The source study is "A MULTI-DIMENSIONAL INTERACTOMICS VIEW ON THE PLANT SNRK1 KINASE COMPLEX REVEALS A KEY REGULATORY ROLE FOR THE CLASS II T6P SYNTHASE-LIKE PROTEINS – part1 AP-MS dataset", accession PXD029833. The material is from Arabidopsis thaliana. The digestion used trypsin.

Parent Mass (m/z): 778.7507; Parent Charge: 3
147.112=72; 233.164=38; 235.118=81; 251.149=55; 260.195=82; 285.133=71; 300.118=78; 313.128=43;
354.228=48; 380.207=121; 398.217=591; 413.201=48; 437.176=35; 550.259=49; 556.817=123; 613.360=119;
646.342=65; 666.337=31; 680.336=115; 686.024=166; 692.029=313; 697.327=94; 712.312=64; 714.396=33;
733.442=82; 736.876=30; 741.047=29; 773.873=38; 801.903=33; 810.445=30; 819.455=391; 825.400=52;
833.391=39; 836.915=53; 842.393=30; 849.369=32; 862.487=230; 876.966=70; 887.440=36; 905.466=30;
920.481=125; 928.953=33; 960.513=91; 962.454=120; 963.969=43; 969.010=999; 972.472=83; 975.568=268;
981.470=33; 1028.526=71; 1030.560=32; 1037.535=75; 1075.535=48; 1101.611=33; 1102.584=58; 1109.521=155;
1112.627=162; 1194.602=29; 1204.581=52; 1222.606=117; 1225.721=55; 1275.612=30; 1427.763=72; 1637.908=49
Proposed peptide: IFHPSDPLSDLHLEATTSLLK
Confidence: very strong
Modifications: none; Monoisotopic mass: 2333.2267 Da; Precursor mass error: +1.5 ppm; Intensity explained: 81%; Bond coverage: 16 of 20; Precursor neutral mass: 2333.230 Da
Fragment matches:
147.112  y1
260.195  y2
733.442  y7
862.487  y8
975.568  y9
1112.627  y10
556.817  y10^2
1225.721  y11
613.360  y11^2
1427.763  y13
1637.908  y15
819.455  y15^2
876.966  y16^2
920.481  y17^2
969.010  y18^2
646.342  y18^3
1037.535  y19^2
692.029  y19^3
741.047  y20^3
398.217  b3
697.327  b6
1109.521  b10
1222.606  b11
680.336  b12^2
736.876  b13^2
836.915  b15^2
887.440  b16^2
810.445  y15-18^2
1028.526  y19-18^2
380.207  b3-18
928.953  b17-18^2
972.472  b18-18^2
233.164  a2
235.118  HP internal
251.149  LH internal
285.133  FH internal
300.118  PSD internal
413.201  SDPL internal
437.176  HPSD internal